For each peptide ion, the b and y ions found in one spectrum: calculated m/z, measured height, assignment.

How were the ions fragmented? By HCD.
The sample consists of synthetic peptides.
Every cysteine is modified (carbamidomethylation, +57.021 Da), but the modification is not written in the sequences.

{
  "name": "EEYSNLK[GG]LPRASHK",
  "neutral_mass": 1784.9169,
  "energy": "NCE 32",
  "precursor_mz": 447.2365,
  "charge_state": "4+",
  "peaks": [[525.812, 100, "y8^2"], [404.743, 75, "y7^2"], [582.354, 65, "y9^2"], [695.395, 64, "y6"], [348.201, 48, "y6^2"], [682.891, 38, "y11^2"], [147.113, 37, "y1"], [639.375, 29, "y10^2"], [808.479, 27, "y7"], [259.092, 14, "b2"], [284.172, 7, "y2"], [1050.617, 7, "y8"], [388.572, 6, "y9^3"], [422.156, 4, "b3"], [455.597, 4, "y11^3"], [371.204, 3, "y3"], [509.951, 3, "y12^3"], [598.342, 3, "y5"], [350.877, 2, "y8^3"], [426.586, 2, "y10^3"]]
}

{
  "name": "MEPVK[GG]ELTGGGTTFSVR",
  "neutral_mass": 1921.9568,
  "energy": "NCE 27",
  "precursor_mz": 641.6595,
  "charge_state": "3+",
  "peaks": [[831.944, 100, "y15^2"], [881.448, 43, "y9"], [261.090, 39, "b2"], [982.495, 26, "y10"], [609.336, 18, "y5"], [824.426, 17, "y8"], [733.884, 16, "y13^2"], [508.288, 13, "y4"], [767.405, 11, "y7"], [361.219, 9, "y3"], [1095.579, 9, "y11"], [783.418, 8, "y14^2"], [1224.622, 8, "y12"], [710.383, 6, "y6"], [896.465, 5, "y16^2"], [175.119, 4, "y1"], [491.751, 4, "y10^2"], [828.392, 4, "b6"], [941.476, 3, "b7"], [1042.524, 2, "b8"], [1466.760, 2, "y13"], [274.187, 1, "y2"], [305.171, 1, "y5^2"], [355.695, 1, "y6^2"], [358.143, 1, "b3"], [441.227, 1, "y9^2"], [521.766, 1, "b8^2"]]
}

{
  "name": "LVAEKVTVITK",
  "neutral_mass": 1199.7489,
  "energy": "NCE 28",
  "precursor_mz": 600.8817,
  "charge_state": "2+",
  "peaks": [[494.806, 100, "y9^2"], [988.604, 100, "y9"], [544.340, 49, "y10^2"], [213.160, 47, "b2"], [248.160, 39, "y2"], [660.429, 32, "y6"], [788.524, 31, "y7"], [917.567, 26, "y8"], [147.113, 20, "y1"], [561.361, 19, "y5"], [741.451, 18, "b7"], [284.197, 15, "b3"], [953.603, 15, "b9"], [840.519, 14, "b8"], [361.245, 11, "y3"], [640.403, 10, "b6"], [394.766, 8, "y7^2"], [413.239, 8, "b4"], [460.313, 6, "y4"], [459.287, 5, "y8^2"], [1054.651, 5, "b10"], [1087.672, 5, "y10"], [477.305, 2, "b9^2"], [527.829, 2, "b10^2"]]
}

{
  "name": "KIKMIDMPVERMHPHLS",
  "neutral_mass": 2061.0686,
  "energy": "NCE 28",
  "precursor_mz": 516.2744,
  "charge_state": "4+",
  "peaks": [[601.809, 100, "y10^2"], [401.541, 30, "y10^3"], [615.321, 17, "b15^3"], [667.329, 15, "y11^2"], [724.842, 15, "y12^2"], [365.220, 13, "b6^2"], [453.246, 13, "y4"], [553.282, 11, "y9^2"], [445.222, 9, "y11^3"], [219.134, 7, "y2"], [430.740, 7, "b7^2"], [645.332, 7, "y16^3"], [729.433, 7, "b6"], [106.050, 6, "y1"], [607.637, 6, "y15^3"], [860.473, 6, "b7"], [110.071, 4, "immonium H"], [242.186, 4, "b2"], [503.748, 4, "y8^2"], [537.284, 4, "b13^3"], [307.707, 2, "b5^2"], [614.406, 2, "b5"], [781.384, 2, "y13^2"], [846.905, 2, "y14^2"]]
}